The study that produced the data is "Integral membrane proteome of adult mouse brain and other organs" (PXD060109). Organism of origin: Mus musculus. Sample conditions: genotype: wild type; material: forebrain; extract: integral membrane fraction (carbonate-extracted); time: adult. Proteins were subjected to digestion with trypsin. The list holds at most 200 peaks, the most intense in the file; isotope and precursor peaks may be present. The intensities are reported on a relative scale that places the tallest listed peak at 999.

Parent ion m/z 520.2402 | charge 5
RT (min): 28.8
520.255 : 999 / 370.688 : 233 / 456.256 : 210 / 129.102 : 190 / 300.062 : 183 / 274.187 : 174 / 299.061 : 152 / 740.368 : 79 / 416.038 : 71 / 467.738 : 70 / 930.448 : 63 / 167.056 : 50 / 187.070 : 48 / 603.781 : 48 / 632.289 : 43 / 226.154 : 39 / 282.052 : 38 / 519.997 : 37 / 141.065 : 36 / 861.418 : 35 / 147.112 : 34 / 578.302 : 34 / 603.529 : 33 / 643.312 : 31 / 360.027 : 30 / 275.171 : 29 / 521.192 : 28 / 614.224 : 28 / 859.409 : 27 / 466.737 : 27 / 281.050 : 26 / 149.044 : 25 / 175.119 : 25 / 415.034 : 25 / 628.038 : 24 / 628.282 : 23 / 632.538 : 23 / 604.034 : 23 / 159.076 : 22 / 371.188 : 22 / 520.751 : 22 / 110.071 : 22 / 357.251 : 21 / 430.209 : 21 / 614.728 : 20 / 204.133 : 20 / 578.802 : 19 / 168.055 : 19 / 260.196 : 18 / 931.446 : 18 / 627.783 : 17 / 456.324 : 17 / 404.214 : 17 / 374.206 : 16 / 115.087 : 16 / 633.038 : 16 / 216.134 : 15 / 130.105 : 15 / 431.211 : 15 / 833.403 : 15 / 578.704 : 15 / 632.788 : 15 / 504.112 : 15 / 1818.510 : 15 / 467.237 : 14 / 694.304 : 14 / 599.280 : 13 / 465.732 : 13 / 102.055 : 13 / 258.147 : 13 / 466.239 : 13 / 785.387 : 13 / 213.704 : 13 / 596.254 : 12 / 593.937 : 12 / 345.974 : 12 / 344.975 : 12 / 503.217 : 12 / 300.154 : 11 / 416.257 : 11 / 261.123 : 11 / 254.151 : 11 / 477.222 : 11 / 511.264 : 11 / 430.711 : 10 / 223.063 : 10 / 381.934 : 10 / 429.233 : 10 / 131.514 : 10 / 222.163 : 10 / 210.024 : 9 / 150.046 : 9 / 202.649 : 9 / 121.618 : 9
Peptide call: ADGSHREDDEDSKPKPNSDLEAGK
Confidence: 90%
Also possible: none in contention
PTMs: none
Monoisotopic mass: 2596.1637 Da
Protein match: Sodium channel protein type 8 subunit alpha (Scn8a, Q9WTU3)
Taxon: Mus musculus
Peak identities:
147.112  y1
204.133  y2
275.171  y3
404.214  y4
833.403  y8
930.448  y9
465.732  y9^2+
578.302  y11^2+
187.070  b2
614.224  b11^2+
694.304  b19^3+
129.102  y1-H2O
258.147  y3-NH3
159.076  a2
102.055  Imm-E
110.071  Imm-H
130.105  y1-H2O isotope
578.802  y11^2+ isotope
614.728  b11^2+ isotope
931.446  y9 isotope